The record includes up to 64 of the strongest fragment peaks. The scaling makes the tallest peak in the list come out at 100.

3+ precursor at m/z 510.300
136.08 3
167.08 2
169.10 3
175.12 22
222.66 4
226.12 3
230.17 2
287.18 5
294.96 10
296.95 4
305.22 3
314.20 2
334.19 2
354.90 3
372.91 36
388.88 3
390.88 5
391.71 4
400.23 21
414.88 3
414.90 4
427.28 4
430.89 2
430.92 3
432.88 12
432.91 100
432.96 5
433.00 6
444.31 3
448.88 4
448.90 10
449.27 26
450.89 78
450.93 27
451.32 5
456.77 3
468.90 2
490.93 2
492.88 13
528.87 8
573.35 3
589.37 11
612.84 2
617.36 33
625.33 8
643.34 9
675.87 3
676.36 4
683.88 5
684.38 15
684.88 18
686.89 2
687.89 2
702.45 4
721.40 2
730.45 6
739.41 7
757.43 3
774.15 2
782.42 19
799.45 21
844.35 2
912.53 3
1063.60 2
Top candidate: [+304.2071]-SGPALPEELRR (99%)
Elemental formula: C60[13C]7H114N18[15N]2O20
Intensity explained: 34%
Backbone bonds with an ion: 6 of 10
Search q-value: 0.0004
Protein match: Ras-associating and dilute domain-containing protein (Radil, Q69Z89)
Precursor neutral mass: 1527.878 Da
Residues whose order the peaks leave open: S1-G2, P3-A4, P6-E7, L9-R10
Peak labels: 175.12 (y(1)), 444.31 (y(3)), 222.66 (y(3)++), 573.35 (y(4)), 287.18 (y(4)++), 799.45 (y(6)), 400.23 (y(6)++), 912.53 (y(7)), 456.77 (y(7)++), 449.27 (b(2)), 617.36 (b(4)), 730.45 (b(5)), 314.20 (y(2)-NH3), 427.28 (y(3)-NH3), 684.38 (y(5)-H2O), 782.42 (y(6)-NH3), 391.71 (y(6)-NH3++), 1063.60 (y(9)-NH3), 589.37 (a(4)), 702.45 (a(5)), 226.12 (internal-GPA), 625.33 (internal-PEELR), 305.22 (whole tag)

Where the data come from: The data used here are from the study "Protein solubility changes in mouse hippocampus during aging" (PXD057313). The sample is from Mus musculus. The study examines how protein solubility changes in the mouse hippocampus during aging, profiling soluble and insoluble protein fractions. Samples from different ages and fractions were labelled with 18-plex TMT, pooled, and fractionated by basic pH reverse phase chromatography, so each run holds all conditions. Experimental condition: run type: fraction series; material: hippocampus; fraction: 34. Proteins were proteolysed with trypsin. Mass spectrometer Orbitrap Exploris 480, fragmentation HCD.